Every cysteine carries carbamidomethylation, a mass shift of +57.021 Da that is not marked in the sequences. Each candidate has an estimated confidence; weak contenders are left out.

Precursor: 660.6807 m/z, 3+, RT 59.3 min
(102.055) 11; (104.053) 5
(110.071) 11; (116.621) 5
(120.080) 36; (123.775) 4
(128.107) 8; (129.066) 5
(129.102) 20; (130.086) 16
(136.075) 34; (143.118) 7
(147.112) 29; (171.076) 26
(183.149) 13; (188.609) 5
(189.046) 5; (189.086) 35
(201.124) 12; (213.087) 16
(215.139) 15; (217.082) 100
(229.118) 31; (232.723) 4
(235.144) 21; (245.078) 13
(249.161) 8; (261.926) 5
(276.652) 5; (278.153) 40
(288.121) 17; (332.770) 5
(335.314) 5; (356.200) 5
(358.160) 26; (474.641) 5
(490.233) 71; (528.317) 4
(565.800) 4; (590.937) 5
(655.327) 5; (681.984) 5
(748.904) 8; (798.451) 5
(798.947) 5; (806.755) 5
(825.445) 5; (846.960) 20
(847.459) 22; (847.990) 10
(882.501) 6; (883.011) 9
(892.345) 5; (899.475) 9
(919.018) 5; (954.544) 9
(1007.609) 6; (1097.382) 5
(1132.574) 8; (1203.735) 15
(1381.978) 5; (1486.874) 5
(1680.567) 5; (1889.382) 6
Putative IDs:
1. TDAPLNIRSIFYVPDMK - probable, 90%
PTMs: none | Elemental formula: C90H142N22O26S | Explained intensity: 54% | Bonds covered: 5 of 16 | Protein match: Heat shock protein 75 kDa, mitochondrial (TRAP1, Q12931) | Organism: Homo sapiens | Residues the ladder does not order: T1-D2, P4-V13, P14-D15
Explained peaks: {"217.082": "b_2", "490.233": "y_4", "278.153": "y_2", "120.080": "Imm-F", "189.086": "a_2", "136.075": "Imm-Y", "147.112": "y_1", "847.459": "y_14²⁺ 13C", "129.102": "y_1-H2O", "846.960": "y_14²⁺", "288.121": "b_3", "130.086": "y_1-NH3", "213.087": "internal-PD", "201.124": "internal-SI", "104.053": "Imm-M"}

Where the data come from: Sample organism: Homo sapiens. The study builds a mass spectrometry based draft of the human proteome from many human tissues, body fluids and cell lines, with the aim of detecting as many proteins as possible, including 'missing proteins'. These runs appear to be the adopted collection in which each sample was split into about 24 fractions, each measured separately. Proteins were subjected to digestion with trypsin. Fragmentation method: HCD.